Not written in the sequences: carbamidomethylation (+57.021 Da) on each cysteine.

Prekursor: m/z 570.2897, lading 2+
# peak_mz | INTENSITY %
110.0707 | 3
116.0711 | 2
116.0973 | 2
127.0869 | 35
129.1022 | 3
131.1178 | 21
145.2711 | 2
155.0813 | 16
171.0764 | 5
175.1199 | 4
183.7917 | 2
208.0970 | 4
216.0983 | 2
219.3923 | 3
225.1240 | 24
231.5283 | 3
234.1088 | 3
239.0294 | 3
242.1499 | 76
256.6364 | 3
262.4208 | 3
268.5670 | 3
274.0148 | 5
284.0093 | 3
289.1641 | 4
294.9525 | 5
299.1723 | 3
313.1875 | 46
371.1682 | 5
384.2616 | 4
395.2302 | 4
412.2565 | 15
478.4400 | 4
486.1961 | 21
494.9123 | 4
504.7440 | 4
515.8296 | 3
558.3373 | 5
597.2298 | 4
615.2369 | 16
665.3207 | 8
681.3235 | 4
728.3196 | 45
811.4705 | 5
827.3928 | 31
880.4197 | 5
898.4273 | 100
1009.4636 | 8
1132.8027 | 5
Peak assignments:
898.4273  y8
242.1499  b2
313.1875  b3
728.3196  y6
827.3928  y7
225.1240  b2-NH3
486.1961  y4
615.2369  y5
412.2565  b4
1009.4636  y9-NH3
371.1682  y3
880.4197  y8-H2O
395.2302  b4-NH3
597.2298  y5-H2O
384.2616  a4
504.7440  y9-H2O^2+
234.1088  y2
299.1723  int QAV
110.0707  imm H
216.0983  y2-H2O
Possible sequences:
1. IQAVLEDHSQ: very high, 99%
Molecular formula: C48H78N14O18 | Error: +2.6 ppm | Intensity explained: 72% | Cleavages seen: 7 of 9 | Neutral mass: 1138.565 Da | Order not shown by the fragments: I1-Q2, S9-Q10

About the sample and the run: Sampled organism(s): Homo sapiens. Note that fragmentation was by HCD.